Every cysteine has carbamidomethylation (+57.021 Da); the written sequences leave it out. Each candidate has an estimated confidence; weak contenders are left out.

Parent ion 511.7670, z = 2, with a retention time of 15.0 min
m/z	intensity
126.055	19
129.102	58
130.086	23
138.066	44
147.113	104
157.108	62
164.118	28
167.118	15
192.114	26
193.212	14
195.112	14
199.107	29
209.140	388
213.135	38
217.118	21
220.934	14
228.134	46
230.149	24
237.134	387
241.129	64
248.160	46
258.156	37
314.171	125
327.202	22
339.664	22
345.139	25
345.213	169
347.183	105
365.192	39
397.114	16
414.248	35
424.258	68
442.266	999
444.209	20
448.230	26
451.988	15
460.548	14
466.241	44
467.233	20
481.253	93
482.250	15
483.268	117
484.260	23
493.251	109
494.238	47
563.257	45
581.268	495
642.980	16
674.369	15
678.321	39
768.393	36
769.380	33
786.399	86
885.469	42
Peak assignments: 147.113 [y_1 +K], 248.160 [y_2 +T], 345.213 [y_3 +P], 442.266 [y_4 +P], 786.399 [y_7 +QTD], 885.469 [y_8 +V], 237.134 [b_2 +HV], 365.192 [b_3 +Q], 466.241 [b_4 +T], 581.268 [b_5 +D], 678.321 [b_6 +P], 339.664 [b_6++], 129.102 [y_1-H2O], 130.086 [y_1-NH3], 230.149 [y_2-H2O], 327.202 [y_3-H2O], 424.258 [y_4-H2O], 768.393 [y_7-H2O], 347.183 [b_3-H2O], 448.230 [b_4-H2O], 563.257 [b_5-H2O], 209.140 [a_2], 167.118 [int. PP-CO], 195.112 [int. PP], 199.107 [int. PT], 228.134 [int. VQ], 345.139 [int. QTD], 444.209 [int. VQTD]
First choice: HVQTDPPTK
Estimated confidence: firm, 99%
PTMs: none | Mass error: +0.2 ppm | Matched intensity: 76% | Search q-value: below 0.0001 | Precursor neutral mass: 1021.519 Da | Order taken from the database: none

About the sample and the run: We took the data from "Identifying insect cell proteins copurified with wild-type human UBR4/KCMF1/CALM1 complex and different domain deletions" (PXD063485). The analysed material came from Trichoplusia ni. Recorded for this sample: strain: High Five cells; material: purified recombinant human UBR4/KCMF1/CALM1 complex with copurified insect proteins; extract: HisTrap affinity and size-exclusion purification. The digest was prepared with trypsin. Instrument = Orbitrap Exploris 480; fragmentation = HCD.